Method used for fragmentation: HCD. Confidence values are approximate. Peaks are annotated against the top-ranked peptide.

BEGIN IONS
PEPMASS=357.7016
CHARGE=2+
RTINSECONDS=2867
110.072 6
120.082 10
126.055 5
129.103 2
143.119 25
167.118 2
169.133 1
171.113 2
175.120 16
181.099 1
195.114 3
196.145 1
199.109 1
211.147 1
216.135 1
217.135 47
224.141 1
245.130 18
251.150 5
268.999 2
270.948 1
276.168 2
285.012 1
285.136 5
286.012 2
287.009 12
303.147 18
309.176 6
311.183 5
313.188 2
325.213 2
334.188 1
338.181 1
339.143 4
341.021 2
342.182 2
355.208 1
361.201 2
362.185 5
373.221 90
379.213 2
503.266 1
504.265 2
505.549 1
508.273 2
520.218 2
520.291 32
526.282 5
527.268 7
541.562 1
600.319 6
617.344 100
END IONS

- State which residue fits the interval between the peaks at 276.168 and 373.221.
  It works out to 97.053, which fits proline (P) (residue mass 97.053).

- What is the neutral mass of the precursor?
  713.389 Da. Working: subtract the proton mass 1.00728 from the m/z, then multiply by 2.

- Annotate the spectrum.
  617.344 is y5 | 373.221 is y3 | 217.135 is internal-PF-CO | 520.291 is y4 | 245.130 is internal-PF | 175.120 is y1 | 120.082 is imm F | 309.176 is y5²⁺ | 600.319 is y5-NH3 | 195.114 is b2 | 171.113 is internal-PT-CO | 167.118 is a2 | 342.182 is b3 | 276.168 is y2 | 503.266 is y4-NH3 | 355.208 is y3-H2O | 199.109 is internal-PT | 181.099 is internal-PT-H2O

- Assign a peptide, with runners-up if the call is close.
  #1 PPFPTR	98%

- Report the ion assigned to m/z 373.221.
  For m/z 373.221, the assignment is y3: the last 3 residues (PTR), charge 1+.

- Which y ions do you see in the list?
  y1, y2, y3, y4 and y5.

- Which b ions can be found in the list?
  b2 and b3.

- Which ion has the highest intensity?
  The ion observed at m/z 617.344 is y5. It represents the last 5 residues (PFPTR), charge 1+.